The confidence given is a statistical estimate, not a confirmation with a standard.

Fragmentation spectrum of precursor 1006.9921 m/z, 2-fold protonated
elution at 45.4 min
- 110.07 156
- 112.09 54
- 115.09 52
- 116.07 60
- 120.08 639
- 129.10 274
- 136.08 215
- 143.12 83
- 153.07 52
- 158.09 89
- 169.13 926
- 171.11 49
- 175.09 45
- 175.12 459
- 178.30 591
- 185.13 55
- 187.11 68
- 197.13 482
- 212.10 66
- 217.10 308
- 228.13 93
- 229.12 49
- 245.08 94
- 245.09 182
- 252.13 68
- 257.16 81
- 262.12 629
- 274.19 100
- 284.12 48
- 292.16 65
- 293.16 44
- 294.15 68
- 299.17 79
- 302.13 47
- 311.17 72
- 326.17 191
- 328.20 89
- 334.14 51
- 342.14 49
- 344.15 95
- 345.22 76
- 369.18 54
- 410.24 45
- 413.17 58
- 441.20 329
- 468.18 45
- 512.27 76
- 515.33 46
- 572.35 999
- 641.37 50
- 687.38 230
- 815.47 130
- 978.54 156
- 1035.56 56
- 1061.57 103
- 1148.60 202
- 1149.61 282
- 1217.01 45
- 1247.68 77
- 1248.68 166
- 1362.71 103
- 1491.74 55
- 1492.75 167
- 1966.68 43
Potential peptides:
#1 FNPVEDVSM[Oxidation]YKDGGIAVR | 0.99
PTMs: oxidation on M9
Chemical formula: C88H137N23O29S
Error: +1.2 ppm
Explained intensity: 57%
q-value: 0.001
Protein's organism: Scylla paramamosain
Observed mass: 2011.970 Da
Labelled peaks: 112.09 (imm. R-17) | 120.08 (imm. F) | 136.08 (imm. Y) | 158.09 (y1-17) | 175.12 (y1) | 228.13 (internal GGI) | 245.09 (b2-17) | 257.16 (y2-17) | 262.12 (b2) | 274.19 (y2) | 284.12 (internal DVS-18) | 299.17 (internal GGIA) | 302.13 (internal DVS) | 311.17 (internal NPV) | 326.17 (internal PVE) | 328.20 (y3-17) | 342.14 (b3-17) | 344.15 (internal VED) | 345.22 (y3) | 441.20 (internal PVED) | 515.33 (y5) | 572.35 (y6) | 687.38 (y7) | 815.47 (y8) | 978.54 (y9) | 1061.57 (y10-64) | 1148.60 (y11-64) | 1149.61 (y11-64 13C) | 1247.68 (y12-64) | 1362.71 (y13-64) | 1491.74 (y14-64)

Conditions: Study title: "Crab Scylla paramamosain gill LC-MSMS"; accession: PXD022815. The biological material was derived from Scylla paramamosain. Protease: trypsin. Fragment spectra were generated by HCD and measured on Orbitrap Fusion Lumos.